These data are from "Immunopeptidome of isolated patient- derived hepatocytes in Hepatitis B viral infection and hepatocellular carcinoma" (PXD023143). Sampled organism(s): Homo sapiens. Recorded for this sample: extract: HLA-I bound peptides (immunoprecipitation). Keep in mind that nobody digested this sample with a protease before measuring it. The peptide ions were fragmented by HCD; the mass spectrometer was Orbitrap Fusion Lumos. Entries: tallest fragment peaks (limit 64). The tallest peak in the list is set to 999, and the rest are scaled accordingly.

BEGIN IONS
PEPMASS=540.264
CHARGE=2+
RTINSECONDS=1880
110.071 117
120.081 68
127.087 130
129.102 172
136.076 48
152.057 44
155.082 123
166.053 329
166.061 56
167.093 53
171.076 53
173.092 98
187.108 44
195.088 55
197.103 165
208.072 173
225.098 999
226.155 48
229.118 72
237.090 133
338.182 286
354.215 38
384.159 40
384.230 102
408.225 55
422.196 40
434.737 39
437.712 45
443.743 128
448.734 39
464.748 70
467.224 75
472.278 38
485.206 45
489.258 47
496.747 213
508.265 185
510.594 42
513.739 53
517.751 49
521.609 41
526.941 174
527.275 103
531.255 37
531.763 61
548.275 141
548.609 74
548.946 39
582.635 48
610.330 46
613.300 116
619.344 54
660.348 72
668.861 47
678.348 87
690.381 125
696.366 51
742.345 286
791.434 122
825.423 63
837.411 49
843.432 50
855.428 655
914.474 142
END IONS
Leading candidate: SHLEKTFAM[+15.9949]
Assignment confidence: secure
Share of listed intensity explained: 63% | Backbone bonds with an ion: 8 of 8 | Source protein: BLOC-2 complex member HPS5 (HPS5, Q9UPZ3) | Protein's organism: Homo sapiens | Neutral mass: 1078.513 Da
Ions assigned:
110.071 immonium H
120.081 immonium F
166.053 y1
173.092 y2-CH4SO
197.103 a2
225.098 b2
237.090 y2
338.182 b3
384.159 y3
448.734 b8-H2O(2+)
464.748 y8-CH4SO(2+)
467.224 b4
472.278 internal LEKT
485.206 y4
496.747 y8(2+)
508.265 precursor-CH4SO(2+)
531.255 precursor-H2O(2+)
613.300 y5
678.348 y6-CH4SO
696.366 b6
742.345 y6
791.434 y7-CH4SO
825.423 b7-H2O
837.411 y7-H2O
843.432 b7
855.428 y7
914.474 b8